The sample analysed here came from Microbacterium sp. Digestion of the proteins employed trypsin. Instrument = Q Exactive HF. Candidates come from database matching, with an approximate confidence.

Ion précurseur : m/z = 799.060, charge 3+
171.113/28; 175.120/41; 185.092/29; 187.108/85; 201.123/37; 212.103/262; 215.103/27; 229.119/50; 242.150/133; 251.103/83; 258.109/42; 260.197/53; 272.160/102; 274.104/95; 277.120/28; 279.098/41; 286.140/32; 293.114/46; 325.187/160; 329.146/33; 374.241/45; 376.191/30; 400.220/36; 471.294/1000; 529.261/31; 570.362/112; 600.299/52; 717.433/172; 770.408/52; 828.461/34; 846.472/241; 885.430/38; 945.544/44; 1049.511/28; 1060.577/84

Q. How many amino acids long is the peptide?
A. 22 residues in total.

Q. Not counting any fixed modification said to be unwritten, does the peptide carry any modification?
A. No, there is none to report.

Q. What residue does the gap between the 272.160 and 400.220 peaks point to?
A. The separation is 128.060, consistent with glutamine (Q) at residue mass 128.059.

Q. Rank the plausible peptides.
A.
1) SALQEAGIDYESADVEFVPNLK: high, 99%

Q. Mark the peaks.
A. y2 260.20 | y3 374.24 | y4 471.29 | y5 570.36 | y6 717.43 | y7 846.47 | y8 945.54 | y9 1060.58 | b3 272.16 | b4 400.22 | b5 529.26 | b6 600.30 | b8 770.41 | b9 885.43 | y7-H2O 828.46 | internal-GI 171.11 | internal-DV-CO 187.11 | internal-ID-CO 201.12 | internal-PN 212.10 | internal-DV 215.10 | internal-ID 229.12 | internal-LQ 242.15 | internal-DY-CO 251.10 | internal-QE 258.11 | internal-SAD 274.10 | internal-EF 277.12 | internal-DY 279.10 | internal-GID 286.14 | internal-YE 293.11 | internal-PNL 325.19 | internal-QEA 329.15 | internal-VEF 376.19

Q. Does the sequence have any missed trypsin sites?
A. Zero.

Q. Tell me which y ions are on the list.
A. y2, y3, y4, y5, y6, y7, y8 and y9.

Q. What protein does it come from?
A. Probable transcriptional regulatory protein F6W70_08635 (F6W70_08635, A0A4Y4BB00, Microbacterium maritypicum), residues 186 to 207.